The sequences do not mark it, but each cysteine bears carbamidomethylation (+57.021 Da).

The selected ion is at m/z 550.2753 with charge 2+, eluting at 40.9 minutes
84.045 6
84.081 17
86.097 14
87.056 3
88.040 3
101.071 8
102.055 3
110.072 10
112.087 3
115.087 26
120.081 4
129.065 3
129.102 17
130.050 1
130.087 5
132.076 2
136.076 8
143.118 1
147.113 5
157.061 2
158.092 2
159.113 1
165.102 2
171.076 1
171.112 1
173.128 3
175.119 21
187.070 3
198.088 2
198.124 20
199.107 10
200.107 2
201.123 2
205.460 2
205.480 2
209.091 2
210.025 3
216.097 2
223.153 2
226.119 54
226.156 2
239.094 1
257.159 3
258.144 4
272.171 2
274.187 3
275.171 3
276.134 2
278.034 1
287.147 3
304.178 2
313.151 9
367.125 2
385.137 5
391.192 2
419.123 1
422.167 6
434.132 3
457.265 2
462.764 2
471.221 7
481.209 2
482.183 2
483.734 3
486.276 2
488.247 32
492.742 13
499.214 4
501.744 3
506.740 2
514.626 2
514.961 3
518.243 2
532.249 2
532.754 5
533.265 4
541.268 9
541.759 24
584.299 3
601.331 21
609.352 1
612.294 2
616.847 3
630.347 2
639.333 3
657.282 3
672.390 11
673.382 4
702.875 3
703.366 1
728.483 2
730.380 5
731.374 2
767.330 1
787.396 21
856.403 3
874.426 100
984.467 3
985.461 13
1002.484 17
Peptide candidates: {"PQSGELPSER": "confident"}
Mods: none
Precursor mass error: +5.0 ppm
Explained intensity: 64%
Measured neutral mass: 1098.536 Da
Residues whose order the peaks leave open: S8-E9
Peaks accounted for: 175.119 y1 | 391.192 y3 | 488.247 y4 | 601.331 y5 | 730.380 y6 | 787.396 y7 | 874.426 y8 | 1002.484 y9 | 501.744 y9++ | 226.119 b2 | 313.151 b3 | 499.214 b5 | 612.294 b6 | 158.092 y1-NH3 | 471.221 y4-NH3 | 584.299 y5-NH3 | 984.467 y9-H2O | 985.461 y9-NH3 | 492.742 y9-H2O++ | 209.091 b2-NH3 | 481.209 b5-H2O | 482.183 b5-NH3 | 198.124 a2 | 541.268 precursor-H2O++ | 541.759 precursor-NH3++ | 187.070 int GE | 198.088 int QS-H2O | 216.097 int QS | 84.045 imm. E-H2O | 86.097 imm. L/I | 101.071 imm. Q | 102.055 imm. E | 112.087 imm. R-NH3

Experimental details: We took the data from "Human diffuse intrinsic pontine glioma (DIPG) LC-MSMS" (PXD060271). The sample derives from Homo sapiens. Protease for the digest: trypsin. Instrument: Q Exactive HF (fragmentation by HCD).